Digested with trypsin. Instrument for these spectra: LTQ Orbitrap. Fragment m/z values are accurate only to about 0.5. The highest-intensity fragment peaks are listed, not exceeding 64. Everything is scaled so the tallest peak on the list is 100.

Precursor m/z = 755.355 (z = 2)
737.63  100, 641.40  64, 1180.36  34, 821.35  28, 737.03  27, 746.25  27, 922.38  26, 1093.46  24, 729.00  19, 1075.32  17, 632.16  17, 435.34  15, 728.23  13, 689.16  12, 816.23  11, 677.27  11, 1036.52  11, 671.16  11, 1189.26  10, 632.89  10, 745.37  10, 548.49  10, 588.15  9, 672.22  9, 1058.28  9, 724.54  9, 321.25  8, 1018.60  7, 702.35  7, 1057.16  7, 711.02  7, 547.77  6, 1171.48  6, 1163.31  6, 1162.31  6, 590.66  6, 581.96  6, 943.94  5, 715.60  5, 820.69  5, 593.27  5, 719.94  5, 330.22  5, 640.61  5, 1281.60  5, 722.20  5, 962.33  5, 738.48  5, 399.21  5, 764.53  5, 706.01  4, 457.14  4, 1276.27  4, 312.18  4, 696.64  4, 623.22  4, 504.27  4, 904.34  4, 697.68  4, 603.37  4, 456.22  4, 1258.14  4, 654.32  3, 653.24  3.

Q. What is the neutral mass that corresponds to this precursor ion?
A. 1508.695 Da [(m/z − 1.00728) × 2].

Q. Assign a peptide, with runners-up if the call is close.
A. DLTSGNTGSELNSSK [high, 99%]

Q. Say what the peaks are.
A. {"y_3": 321.25, "y_4": 435.34, "y_6": 677.27, "y_8": 821.35, "y_9": 922.38, "y_10": 1036.52, "y_11": 1093.46, "y_12": 1180.36, "y_13": 1281.60, "y_13 2+": 641.40, "b_3": 330.22, "b_6": 588.15, "b_7": 689.16, "b_10": 962.33, "b_11": 1075.32, "b_12": 1189.26, "y_9-H2O": 904.34, "b_3-H2O": 312.18, "b_4-H2O": 399.21, "b_5-H2O": 456.22, "b_7-H2O": 671.16, "b_8-H2O": 728.23, "b_9-NH3": 816.23, "b_11-NH3": 1058.28, "b_12-H2O": 1171.48}